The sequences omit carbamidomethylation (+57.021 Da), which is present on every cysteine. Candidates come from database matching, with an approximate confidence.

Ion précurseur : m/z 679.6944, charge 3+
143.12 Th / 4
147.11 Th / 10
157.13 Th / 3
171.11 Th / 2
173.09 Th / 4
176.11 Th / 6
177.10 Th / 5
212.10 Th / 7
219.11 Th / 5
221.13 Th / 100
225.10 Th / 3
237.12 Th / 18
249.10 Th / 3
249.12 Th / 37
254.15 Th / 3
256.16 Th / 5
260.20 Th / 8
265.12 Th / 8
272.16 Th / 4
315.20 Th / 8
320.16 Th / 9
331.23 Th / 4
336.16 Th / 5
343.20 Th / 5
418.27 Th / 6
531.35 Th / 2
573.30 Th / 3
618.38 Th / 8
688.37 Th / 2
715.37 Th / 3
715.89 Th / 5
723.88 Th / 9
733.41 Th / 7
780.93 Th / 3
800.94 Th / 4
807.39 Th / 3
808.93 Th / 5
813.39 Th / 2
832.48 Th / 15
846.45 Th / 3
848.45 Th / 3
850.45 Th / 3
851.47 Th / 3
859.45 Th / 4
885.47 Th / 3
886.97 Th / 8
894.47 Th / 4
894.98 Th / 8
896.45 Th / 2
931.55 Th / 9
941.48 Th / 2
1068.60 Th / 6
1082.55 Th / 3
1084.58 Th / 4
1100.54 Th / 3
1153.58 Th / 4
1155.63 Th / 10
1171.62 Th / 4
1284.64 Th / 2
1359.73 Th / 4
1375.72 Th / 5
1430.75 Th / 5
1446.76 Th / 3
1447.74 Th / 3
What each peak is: none made
Match: unidentified

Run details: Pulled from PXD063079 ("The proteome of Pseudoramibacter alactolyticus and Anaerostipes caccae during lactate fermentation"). Species listed for the study: Anaerostipes caccae and Pseudoramibacter alactolyticus. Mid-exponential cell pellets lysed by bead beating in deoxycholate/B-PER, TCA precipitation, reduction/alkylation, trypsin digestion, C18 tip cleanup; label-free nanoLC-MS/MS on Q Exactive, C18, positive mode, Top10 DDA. Experimental condition: material: cells; time: mid-exponential phase. Digestion: trypsin. Peptides were fragmented with HCD and the spectra were recorded on Q Exactive.